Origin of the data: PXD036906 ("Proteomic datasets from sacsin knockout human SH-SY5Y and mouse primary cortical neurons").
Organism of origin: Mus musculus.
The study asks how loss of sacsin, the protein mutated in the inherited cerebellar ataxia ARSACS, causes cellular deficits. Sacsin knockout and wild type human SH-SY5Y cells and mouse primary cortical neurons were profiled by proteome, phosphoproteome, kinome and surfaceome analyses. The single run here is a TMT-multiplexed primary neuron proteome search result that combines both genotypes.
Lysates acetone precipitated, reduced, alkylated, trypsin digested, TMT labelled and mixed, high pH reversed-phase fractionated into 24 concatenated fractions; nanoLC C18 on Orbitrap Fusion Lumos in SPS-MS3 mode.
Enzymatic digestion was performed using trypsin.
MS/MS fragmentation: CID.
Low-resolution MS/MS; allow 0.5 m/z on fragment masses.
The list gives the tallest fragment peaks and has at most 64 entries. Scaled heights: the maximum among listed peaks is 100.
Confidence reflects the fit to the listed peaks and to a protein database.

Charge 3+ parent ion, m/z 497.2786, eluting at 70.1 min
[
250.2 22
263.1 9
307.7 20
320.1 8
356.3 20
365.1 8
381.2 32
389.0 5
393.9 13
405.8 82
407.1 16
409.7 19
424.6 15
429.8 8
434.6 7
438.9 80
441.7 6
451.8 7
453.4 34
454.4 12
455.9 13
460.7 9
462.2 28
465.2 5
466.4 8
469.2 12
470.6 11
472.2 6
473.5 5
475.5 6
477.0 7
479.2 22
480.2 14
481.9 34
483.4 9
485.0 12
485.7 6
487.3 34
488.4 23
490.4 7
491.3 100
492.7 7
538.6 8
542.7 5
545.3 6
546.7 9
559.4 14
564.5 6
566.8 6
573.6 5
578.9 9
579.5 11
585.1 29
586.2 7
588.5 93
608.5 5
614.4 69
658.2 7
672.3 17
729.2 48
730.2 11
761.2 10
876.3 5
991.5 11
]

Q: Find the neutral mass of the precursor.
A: 1488.814 Da, found by subtracting 1.00728 from the m/z and multiplying the difference by 3.

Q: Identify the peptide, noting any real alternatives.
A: (+229.16)-LLESGFDPNIR (confidence 0.99)

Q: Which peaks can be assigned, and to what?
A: prec-H2O 3+ (491.3) | b6 2+ (438.9) | b5 (729.2) | y8 2+ (453.4) | b7-H2O 2+ (487.3) | y6 2+ (381.2) | b3 (585.1) | y4 2+ (250.2) | b5-H2O 2+ (356.3) | y5 2+ (307.7) | y7 2+ (409.7) | b4 (672.3) | b5 iso1 (730.2) | b7 (991.5) | y6 (761.2) | b6-H2O 2+ (429.8) | b5 2+ (365.1) | b10 2+ (658.2) | b3 iso1 (586.2) | b6 (876.3)

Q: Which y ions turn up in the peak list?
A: y4, y5, y6, y7 and y8.

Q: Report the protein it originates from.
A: Ankyrin repeat domain-containing protein 46 (Ankrd46, Q8BTZ5), residues 31 to 41.

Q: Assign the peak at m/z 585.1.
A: m/z 585.1 is assigned as b3, that is, the first 3 residues (LLE), charge 1+.

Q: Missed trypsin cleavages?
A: No.